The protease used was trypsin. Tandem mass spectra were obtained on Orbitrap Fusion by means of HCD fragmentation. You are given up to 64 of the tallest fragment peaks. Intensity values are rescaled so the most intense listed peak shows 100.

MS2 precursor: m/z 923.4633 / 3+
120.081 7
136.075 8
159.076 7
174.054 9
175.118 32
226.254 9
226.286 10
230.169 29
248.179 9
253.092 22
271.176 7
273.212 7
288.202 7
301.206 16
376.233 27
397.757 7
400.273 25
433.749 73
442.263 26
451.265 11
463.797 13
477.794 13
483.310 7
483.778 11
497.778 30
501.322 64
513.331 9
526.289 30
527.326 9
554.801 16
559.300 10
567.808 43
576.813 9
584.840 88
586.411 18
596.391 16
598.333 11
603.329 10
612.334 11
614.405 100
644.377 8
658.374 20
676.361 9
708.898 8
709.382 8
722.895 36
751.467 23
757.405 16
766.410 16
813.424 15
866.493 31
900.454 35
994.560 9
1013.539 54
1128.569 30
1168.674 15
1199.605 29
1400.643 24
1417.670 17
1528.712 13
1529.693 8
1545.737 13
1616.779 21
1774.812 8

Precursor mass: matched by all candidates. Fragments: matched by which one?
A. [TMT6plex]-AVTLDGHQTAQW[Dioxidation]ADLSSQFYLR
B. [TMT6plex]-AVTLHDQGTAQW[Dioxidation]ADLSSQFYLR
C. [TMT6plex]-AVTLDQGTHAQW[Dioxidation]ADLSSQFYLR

Option B: [TMT6plex]-AVTLHDQGTAQW[Dioxidation]ADLSSQFYLR. The matched b and y ions number 20 for A, 25 for B and 19 for C.

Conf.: fairly high, 90%
Peak assignments: {"imm(F)": 120.081, "imm(Y)": 136.075, "internal GT": 159.076, "y1+": 175.118, "whole tag": 230.169, "internal HD": 253.092, "y2-NH3+": 271.176, "a1+": 273.212, "y2+": 288.202, "b1+": 301.206, "b5++": 376.233, "b2+": 400.273, "b6++": 433.749, "y3+": 451.265, "b3-H2O+": 483.310, "b7++": 497.778, "b3+": 501.322, "b8++": 526.289, "b9-H2O++": 567.808, "b9++": 576.813, "a4+": 586.411, "b4-H2O+": 596.391, "y4+": 598.333, "b10-H2O++": 603.329, "b10++": 612.334, "b4+": 614.405, "b11++": 676.361, "b5+": 751.467, "y6+": 813.424, "b6+": 866.493, "y7+": 900.454, "y8+": 1013.539, "y9+": 1128.569, "y10+": 1199.605, "y11-NH3+": 1400.643, "y11+": 1417.670, "y12-NH3+": 1528.712, "y12+": 1545.737, "y13+": 1616.779}